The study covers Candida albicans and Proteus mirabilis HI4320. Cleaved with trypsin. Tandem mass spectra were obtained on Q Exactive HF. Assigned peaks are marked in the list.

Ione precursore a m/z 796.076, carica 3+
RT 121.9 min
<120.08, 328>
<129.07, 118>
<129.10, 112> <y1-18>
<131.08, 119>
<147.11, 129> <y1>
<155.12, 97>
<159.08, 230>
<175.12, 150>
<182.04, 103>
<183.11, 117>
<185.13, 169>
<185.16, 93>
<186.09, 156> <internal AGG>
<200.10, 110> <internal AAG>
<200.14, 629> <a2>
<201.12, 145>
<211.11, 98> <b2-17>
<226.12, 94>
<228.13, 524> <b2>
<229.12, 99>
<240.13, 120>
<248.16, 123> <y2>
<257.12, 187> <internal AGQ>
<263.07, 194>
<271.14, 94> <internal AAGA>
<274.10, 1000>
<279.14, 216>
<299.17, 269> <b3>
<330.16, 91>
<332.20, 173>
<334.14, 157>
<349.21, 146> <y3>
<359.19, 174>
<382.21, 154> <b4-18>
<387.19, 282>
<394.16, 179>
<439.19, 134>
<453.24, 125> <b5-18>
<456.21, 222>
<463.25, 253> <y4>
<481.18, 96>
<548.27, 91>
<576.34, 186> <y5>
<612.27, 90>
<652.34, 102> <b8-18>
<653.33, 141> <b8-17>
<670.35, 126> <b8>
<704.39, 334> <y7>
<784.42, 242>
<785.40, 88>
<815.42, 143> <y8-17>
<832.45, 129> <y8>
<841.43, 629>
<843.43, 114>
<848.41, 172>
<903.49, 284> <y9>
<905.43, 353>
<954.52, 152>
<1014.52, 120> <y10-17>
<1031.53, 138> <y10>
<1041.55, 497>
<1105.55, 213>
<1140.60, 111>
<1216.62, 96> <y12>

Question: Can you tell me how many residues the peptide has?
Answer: 26 amino acid residues.

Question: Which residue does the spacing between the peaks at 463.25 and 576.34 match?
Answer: The interval measures 113.09 and matches leucine or isoleucine (L/I), residue mass 113.08.

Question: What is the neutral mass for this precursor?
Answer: Evaluating 3 × (m/z − 1.00728) gives 2385.206 Da.

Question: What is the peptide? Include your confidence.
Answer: NLATAAGAIAGGMAGQQAQGALNTTK [firm]
Looks chimeric with: SADLVSIGPM(ox)LQGMR (2+), giving b2 159.08, y1 175.12, b3 274.10, b4 387.19, y7 848.41, y8 905.43, y10 1105.55